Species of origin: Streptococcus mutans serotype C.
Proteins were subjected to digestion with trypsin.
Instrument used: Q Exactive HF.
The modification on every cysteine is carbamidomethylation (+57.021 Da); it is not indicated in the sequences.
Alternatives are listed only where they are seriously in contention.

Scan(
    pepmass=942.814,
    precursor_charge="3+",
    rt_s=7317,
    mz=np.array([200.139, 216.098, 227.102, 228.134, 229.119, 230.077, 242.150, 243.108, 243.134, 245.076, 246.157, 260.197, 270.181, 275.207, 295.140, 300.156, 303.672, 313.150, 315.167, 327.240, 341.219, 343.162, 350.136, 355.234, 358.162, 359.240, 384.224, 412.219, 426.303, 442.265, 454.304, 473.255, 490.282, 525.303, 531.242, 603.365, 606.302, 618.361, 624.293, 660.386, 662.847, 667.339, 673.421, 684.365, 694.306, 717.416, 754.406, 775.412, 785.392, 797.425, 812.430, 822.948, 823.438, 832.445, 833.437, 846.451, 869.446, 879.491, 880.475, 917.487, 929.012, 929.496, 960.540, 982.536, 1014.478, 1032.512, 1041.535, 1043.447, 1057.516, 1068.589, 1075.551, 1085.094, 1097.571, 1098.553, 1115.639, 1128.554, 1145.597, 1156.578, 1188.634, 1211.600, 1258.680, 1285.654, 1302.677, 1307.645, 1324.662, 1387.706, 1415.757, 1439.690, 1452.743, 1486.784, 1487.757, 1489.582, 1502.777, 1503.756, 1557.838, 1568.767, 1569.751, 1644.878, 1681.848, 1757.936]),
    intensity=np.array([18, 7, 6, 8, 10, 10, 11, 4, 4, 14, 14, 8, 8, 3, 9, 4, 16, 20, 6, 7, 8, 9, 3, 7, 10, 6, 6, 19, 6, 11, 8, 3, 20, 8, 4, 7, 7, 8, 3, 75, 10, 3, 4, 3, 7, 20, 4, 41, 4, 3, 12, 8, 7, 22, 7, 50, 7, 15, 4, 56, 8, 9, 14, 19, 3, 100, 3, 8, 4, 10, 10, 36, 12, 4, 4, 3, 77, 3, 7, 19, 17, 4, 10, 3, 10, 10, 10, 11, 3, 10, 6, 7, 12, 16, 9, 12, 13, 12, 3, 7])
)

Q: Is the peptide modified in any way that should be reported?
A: Modifications to report: none.

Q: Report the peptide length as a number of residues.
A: 26 residues.

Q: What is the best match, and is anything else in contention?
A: AKIENQQGIDNIDEIIDAADGIMIAR - 0.99

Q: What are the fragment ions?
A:
246.157	y2
359.240	y3
490.282	y4
603.365	y5
660.386	y6
775.412	y7
846.451	y8
917.487	y9
1032.512	y10
1145.597	y11
1258.680	y12
200.139	b2
442.265	b4
684.365	b6
812.430	b7
869.446	b8
982.536	b9
1211.600	b11
606.302	b11 2+
662.847	b12 2+
1568.767	b14
1681.848	b15
473.255	y4-NH3
667.339	b6-NH3
1307.645	b12-NH3
228.134	int(NI)
229.119	int(ID)
230.077	int(DN)
243.108	int(NQ)
243.134	int(IE)
245.076	int(DE)
300.156	int(IDA)
343.162	int(IDN)
358.162	int(IDE)

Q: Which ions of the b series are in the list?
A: b2, b4, b6, b7, b8, b9, b11, b12, b14 and b15.